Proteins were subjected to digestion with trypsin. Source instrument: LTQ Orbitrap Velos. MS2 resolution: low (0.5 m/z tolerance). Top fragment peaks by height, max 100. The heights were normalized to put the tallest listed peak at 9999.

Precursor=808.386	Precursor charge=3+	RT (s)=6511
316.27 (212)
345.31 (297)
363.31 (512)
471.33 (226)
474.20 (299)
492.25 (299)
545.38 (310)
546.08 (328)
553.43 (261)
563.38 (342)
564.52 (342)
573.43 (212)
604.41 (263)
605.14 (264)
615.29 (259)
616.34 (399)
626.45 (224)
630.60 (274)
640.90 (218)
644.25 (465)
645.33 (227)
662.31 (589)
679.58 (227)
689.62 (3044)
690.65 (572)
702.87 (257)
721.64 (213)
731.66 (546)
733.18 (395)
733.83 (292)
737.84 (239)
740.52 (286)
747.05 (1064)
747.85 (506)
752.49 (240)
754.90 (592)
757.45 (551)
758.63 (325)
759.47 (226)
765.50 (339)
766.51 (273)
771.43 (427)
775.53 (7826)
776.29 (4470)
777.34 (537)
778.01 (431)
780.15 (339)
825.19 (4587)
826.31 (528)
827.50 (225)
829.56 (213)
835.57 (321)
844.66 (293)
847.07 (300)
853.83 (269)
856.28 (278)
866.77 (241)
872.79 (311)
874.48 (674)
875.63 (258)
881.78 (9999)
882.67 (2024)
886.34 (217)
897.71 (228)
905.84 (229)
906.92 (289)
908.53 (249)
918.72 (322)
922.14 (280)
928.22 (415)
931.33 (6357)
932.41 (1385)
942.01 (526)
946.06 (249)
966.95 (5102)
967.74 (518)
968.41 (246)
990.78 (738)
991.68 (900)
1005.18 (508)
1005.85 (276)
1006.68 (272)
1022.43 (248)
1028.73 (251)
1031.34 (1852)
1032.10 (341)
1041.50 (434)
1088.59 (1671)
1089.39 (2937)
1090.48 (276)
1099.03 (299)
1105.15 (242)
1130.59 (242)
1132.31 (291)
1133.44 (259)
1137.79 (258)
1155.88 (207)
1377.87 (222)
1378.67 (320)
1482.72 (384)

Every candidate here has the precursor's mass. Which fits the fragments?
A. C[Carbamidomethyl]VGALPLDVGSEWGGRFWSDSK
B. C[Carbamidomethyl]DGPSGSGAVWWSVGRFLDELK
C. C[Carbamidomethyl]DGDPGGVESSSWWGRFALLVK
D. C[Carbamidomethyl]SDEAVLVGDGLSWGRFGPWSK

D: C[Carbamidomethyl]SDEAVLVGDGLSWGRFGPWSK. b and y ions that find a matching peak: 4 for A, 3 for B, 7 for C and 18 for D.

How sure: confident, 99%
Explained peaks: b4-H2O = 474.20, b4 = 492.25, b5 = 563.38, b6 = 662.31, y12 2+ = 689.62, y13 2+ = 747.05, y14 2+ or b7 = 775.53, y15 2+ = 825.19, b8 = 874.48, b8 iso1 = 875.63, y16 2+ = 881.78, y17 2+ or b9 = 931.33, y18 2+ = 966.95, y19 2+ = 1031.34, y20 2+ = 1088.59, y12 = 1377.87